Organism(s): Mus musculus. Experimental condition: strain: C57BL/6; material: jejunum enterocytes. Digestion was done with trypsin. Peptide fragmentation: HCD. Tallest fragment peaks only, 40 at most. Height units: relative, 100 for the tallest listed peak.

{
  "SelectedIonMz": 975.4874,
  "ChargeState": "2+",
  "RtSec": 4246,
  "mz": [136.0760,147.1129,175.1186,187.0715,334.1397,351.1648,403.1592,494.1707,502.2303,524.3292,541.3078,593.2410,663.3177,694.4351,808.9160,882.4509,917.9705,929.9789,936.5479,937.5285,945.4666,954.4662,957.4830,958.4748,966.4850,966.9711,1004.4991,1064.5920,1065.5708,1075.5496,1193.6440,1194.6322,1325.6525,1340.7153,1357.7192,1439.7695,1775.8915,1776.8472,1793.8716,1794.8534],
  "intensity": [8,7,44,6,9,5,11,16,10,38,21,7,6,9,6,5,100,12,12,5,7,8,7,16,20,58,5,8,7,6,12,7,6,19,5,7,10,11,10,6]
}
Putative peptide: DAFC[Carbamidomethyl]VFEQNQGLPLRR (prob. 0.90)
Chemical formula: C85H132N26O25S | Calculated monoisotopic mass: 1948.9578 Da | Matched intensity: 70% | Cleavages seen: 7 of 15 | From protein: Amine oxidase [copper-containing] 3 (Aoc3, O70423) | Location: 427-442 | Protein's organism: Mus musculus
Ions assigned: y1 = 175.1186, y9(2+) = 541.3078, y11 = 1357.7192, y13(2+) = 808.9160, y14(2+) = 882.4509, y15(2+) = 917.9705, b2 = 187.0715, b3 = 334.1397, b4 = 494.1707, b5 = 593.2410, y4-NH3 = 524.3292, y6-NH3 = 694.4351, y8-NH3 = 936.5479, y9-NH3 = 1064.5920, y10-NH3 = 1193.6440, y11-NH3 = 1340.7153, y12-NH3 = 1439.7695, precursor-H2O(2+) = 966.4850, precursor-NH3(2+) = 966.9711